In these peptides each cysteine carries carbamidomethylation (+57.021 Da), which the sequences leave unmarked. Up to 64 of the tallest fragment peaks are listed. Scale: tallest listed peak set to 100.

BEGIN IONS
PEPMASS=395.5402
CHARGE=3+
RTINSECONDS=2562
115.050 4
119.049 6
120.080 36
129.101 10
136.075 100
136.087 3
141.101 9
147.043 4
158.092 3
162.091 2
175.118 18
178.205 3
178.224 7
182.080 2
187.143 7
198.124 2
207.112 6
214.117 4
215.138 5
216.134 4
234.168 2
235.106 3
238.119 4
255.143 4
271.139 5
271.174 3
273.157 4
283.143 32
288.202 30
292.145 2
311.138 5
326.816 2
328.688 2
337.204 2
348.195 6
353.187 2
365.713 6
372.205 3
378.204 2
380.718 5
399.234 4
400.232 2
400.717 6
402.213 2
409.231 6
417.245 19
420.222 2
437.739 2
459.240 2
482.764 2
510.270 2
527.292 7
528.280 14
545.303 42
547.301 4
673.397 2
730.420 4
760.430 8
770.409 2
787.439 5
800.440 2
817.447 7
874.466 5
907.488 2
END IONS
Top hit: YFSK[GG]QELR
Chance of being right: 99%
Modifications: a diglycine remnant of ubiquitin on K4
Elemental formula: C53H81N15O16
Theoretical neutral mass: 1183.5986 Da
Mass error: +0.2 ppm
Matched intensity: 67%
Backbone bonds with an ion: 6 of 7
Residues the ladder does not order: Y1-F2
Fragment ions:
  120.080 immonium F
  136.075 immonium Y
  158.092 y(1)-NH3
  175.118 y(1)
  207.112 int FS-CO
  235.106 int FS
  271.174 y(2)-NH3
  273.157 y(4)^2
  283.143 a(2)
  288.202 y(2)
  311.138 b(2)
  399.234 y(3)-H2O
  417.245 y(3)
  437.739 y(6)^2
  527.292 y(4)-H2O
  528.280 y(4)-NH3
  545.303 y(4)
  770.409 y(5)-NH3
  787.439 y(5)
  874.466 y(6)

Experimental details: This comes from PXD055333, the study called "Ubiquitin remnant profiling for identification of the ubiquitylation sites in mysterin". Source organism: Homo sapiens. Sample conditions: strain: HEK293T; material: cells; genotype: mysterin RING finger mutant (H4014N) overexpression; extract: K-ε-GG ubiquitin remnant peptide enrichment. Protease: trypsin. Which instrument and fragmentation? Orbitrap Fusion Lumos and HCD.